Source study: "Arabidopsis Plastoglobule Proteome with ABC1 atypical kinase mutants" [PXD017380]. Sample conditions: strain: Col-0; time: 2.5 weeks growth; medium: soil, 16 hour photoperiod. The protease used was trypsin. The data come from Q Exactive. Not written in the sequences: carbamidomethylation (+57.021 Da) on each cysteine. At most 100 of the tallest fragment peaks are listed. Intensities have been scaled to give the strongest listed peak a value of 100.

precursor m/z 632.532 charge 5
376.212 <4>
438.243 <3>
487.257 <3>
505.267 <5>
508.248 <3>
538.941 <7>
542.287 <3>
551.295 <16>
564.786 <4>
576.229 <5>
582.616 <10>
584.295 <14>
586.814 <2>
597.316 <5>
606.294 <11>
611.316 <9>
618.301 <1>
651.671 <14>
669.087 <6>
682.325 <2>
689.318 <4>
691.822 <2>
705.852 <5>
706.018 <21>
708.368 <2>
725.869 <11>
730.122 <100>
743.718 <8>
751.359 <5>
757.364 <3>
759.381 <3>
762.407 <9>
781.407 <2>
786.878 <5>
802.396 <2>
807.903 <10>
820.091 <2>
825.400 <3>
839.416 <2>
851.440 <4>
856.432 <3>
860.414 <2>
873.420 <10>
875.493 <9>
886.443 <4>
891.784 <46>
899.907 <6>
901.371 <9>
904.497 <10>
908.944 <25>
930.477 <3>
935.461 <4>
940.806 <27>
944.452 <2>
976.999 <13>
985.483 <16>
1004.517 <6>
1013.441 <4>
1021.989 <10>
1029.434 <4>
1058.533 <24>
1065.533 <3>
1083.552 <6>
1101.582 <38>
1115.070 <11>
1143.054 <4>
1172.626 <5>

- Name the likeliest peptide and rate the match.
  LKPFGCNLLYHDRLQMAPELEKETGAK [99%]

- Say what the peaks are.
  y23³⁺ (891.78); y10 (1101.58); y24³⁺ (940.81); y18²⁺ (1058.53); y18³⁺ (706.02); b16-NH3²⁺ (985.48); y10²⁺ (551.30); y17³⁺ (651.67); y25⁵⁺ (584.30); y17²⁺ (977.00); y19²⁺ (1115.07); b13²⁺ (807.90); y8 (875.49); y7 (762.41); y19³⁺ (743.72); b13³⁺ (538.94); y10-H2O (1083.55); y9 (1004.52); y11 (1172.63); PFGCN internal (576.23); y5 (505.27); y4 (376.21); y8²⁺ (438.24); b8 (930.48); y10-H2O²⁺ (542.29); y5-H2O (487.26); y20³⁺ (781.41); y11²⁺ (586.81)